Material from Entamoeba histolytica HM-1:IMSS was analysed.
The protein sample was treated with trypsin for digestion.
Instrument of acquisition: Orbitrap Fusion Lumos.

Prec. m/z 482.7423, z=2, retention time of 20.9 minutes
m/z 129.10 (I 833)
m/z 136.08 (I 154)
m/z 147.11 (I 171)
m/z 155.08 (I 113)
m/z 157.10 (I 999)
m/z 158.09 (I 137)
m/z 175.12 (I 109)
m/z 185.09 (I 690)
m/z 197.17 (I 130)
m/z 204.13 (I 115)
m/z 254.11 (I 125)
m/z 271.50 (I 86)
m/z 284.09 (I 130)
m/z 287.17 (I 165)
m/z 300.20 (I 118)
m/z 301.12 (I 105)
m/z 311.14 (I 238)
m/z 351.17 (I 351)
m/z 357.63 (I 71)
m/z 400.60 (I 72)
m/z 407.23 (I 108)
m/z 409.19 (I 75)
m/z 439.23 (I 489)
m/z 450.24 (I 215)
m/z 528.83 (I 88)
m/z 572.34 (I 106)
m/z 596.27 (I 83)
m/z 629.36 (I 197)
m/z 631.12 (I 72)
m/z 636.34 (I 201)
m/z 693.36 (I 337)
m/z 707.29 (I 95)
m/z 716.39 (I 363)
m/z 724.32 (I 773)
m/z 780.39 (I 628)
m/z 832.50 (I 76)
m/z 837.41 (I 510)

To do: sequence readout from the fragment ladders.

Neutral mass 963.470 Da (precursor m/z 482.7423, 2+).

y series, C-terminal residue first, counted from water plus a proton (19.018):
y1 147.11: +128.09 = K
y2 204.13: +57.02 = G
y3 351.17: +147.04 = M(+15.99)
y4 450.24: +99.07 = V
y6 636.34: +186.10 = possibly S + V
y7 693.36: +57.02 = G
y8 780.39: +87.03 = S
Last y ion to whole peptide (MH+): 184.09 = possibly P + S

What the steps support is <184.09>SG<186.10>VM[+15.9949]GK; they leave the rest open.

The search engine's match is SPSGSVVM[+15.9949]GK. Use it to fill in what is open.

SP weighs 184.085, for the gap of 184.09.
SV weighs 186.100, for the gap of 186.10.
The whole peptide comes to 963.470 Da, against 963.470 measured.

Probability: 99%
Ion assignments: y1-H2O at 129.10 | y1 at 147.11 | a2 at 157.10 | b2 at 185.09 | y2 at 204.13 | b3-H2O at 254.11 | y3-CH4SO at 287.17 | b4-H2O at 311.14 | y3 at 351.17 | y9-CH4SO²⁺ at 407.23 | y9²⁺ at 439.23 | y4 at 450.24 | y6-CH4SO at 572.34 | y7-CH4SO at 629.36 | y6 at 636.34 | y7 at 693.36 | y8-CH4SO at 716.39 | y8 at 780.39